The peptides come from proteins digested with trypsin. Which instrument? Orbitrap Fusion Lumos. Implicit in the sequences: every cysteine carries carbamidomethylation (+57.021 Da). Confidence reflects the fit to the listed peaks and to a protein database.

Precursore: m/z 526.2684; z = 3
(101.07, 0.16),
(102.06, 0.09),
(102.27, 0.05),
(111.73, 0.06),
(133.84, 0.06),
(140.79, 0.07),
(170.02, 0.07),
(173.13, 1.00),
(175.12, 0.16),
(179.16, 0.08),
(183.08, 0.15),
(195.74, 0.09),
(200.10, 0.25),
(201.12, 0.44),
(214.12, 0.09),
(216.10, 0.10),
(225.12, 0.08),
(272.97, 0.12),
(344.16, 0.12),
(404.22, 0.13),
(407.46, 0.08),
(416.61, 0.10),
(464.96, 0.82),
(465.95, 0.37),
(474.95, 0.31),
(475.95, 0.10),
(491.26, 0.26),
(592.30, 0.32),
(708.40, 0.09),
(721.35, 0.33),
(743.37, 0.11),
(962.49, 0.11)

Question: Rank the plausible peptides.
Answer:
1. TVAQSQQLETSTQR [almost certain]

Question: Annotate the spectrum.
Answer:
173.13 → a2
201.12 → b2
721.35 → y6
592.30 → y5
491.26 → y4
200.10 → internal AQ
101.07 → immonium Q
175.12 → y1
404.22 → y3
743.37 → b7
962.49 → y8
216.10 → internal QS
102.06 → immonium E